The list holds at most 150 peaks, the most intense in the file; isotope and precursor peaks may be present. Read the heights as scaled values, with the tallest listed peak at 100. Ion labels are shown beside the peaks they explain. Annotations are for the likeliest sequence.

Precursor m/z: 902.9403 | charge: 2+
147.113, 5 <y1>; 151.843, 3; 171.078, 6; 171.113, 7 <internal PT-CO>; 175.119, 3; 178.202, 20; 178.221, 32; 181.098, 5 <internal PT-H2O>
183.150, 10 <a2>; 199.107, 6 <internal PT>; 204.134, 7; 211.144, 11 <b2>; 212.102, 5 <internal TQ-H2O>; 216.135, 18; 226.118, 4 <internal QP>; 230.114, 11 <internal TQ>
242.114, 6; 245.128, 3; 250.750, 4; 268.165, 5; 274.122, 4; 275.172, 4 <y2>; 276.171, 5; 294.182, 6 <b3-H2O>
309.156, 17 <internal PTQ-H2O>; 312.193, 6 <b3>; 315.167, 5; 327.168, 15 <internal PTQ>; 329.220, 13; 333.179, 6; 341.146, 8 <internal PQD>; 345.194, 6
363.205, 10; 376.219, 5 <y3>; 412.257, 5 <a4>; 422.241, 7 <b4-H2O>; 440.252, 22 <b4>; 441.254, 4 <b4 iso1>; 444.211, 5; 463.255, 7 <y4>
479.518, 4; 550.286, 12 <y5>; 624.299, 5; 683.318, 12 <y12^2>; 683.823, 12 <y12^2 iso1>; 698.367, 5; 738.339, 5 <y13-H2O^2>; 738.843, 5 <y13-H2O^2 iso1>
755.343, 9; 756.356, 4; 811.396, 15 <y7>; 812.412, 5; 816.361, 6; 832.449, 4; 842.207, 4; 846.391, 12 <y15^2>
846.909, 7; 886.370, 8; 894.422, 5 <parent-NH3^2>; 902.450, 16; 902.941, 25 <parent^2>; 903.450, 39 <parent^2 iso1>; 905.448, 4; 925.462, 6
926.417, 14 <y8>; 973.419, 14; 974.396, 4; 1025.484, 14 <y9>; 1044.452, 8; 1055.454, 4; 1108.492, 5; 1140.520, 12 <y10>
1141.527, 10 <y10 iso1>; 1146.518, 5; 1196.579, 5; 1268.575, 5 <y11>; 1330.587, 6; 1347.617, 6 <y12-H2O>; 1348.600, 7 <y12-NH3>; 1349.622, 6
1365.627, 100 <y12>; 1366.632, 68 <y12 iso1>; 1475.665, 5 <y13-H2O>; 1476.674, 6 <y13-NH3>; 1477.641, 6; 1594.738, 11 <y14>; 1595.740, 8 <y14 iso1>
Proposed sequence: LPTQPQDVDNFSSTQK
ID confidence: 0.99
Alternatives: none
Modifications: none
Formula: C77H121N21O29
Bond coverage: 14 of 15
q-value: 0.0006
Neutral mass: 1803.866 Da

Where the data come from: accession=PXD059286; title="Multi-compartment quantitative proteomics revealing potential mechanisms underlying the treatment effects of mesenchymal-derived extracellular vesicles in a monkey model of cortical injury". The analysed material came from Macaca mulatta. High Select depletion of abundant plasma proteins, detergent-cocktail extraction, precipitation and on-pellet trypsin digestion (SEPOD); nano-LC on 65 cm CSH C18 column, 180 min gradient, Orbitrap Fusion Lumos DDA, 240k MS1, HCD MS2 in Orbitrap. The sample: material: depleted plasma; health: cortical injury of primary motor cortex; time: 14 days after injury (before second infusion). Digestion was done with trypsin. Recorded with HCD fragmentation (instrument: Orbitrap Fusion Lumos).